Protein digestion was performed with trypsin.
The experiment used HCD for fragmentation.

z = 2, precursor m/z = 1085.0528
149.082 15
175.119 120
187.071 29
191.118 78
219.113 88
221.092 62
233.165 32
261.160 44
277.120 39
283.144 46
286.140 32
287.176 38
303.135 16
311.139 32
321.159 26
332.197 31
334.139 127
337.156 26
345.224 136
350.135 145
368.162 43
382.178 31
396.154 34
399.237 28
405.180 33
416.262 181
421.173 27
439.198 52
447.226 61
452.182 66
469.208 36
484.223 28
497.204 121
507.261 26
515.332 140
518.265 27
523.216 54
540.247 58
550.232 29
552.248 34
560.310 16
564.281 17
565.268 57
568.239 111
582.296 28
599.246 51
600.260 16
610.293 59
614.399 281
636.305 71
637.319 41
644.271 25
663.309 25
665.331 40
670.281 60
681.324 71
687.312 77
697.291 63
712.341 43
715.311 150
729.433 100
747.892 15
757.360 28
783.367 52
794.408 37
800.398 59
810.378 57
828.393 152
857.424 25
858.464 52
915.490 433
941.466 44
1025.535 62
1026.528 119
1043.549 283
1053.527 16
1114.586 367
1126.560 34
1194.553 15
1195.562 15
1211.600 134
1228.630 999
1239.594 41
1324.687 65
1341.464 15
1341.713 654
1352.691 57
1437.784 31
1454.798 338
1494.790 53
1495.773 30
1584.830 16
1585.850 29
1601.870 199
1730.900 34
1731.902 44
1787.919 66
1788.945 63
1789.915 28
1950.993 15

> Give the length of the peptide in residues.
20 amino acid residues.

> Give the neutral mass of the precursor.
2168.091 Da, i.e. (m/z − 1.00728) × 2.

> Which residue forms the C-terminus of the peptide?
Arginine, written R.

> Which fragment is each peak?
175.119 y1 +R
345.224 y3 +GI
416.262 y4 +A
515.332 y5 +V
614.399 y6 +V
729.433 y7 +D
858.464 y8 +E
915.490 y9 +G
1043.549 y10 +Q
1114.586 y11 +A
1228.630 y12 +N
1341.713 y13 +I
1454.798 y14 +L
1601.870 y15 +F
1730.900 y16 +E
1787.919 y17 +G
1950.993 y18 +Y
219.113 b2 +AF
382.178 b3 +Y
439.198 b4 +G
568.239 b5 +E
715.311 b6 +F
828.393 b7 +L
1126.560 b10 +INA
399.237 y4-NH3
1025.535 y10-H2O
1026.528 y10-NH3
1211.600 y12-NH3
1324.687 y13-NH3
1437.784 y14-NH3
1584.830 y15-NH3
550.232 b5-H2O
697.291 b6-H2O
810.378 b7-H2O
191.118 a2
540.247 a5
687.312 a6
800.398 a7
187.071 GE internal
221.092 YG internal
233.165 FL-CO internal
261.160 FL internal
277.120 EF internal
283.144 FY-CO internal
311.139 FY internal
334.139 GEF internal
350.135 YGE internal
368.162 FYG internal
447.226 GEFL internal
497.204 FYGE internal
1731.902 y16 M+1

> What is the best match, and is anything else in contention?
AFYGEFLINAQGEDVVAGIR (99%)

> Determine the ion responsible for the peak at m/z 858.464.
Ion y8 is the peak at m/z 858.464: the last 8 residues (EDVVAGIR), charge 1+.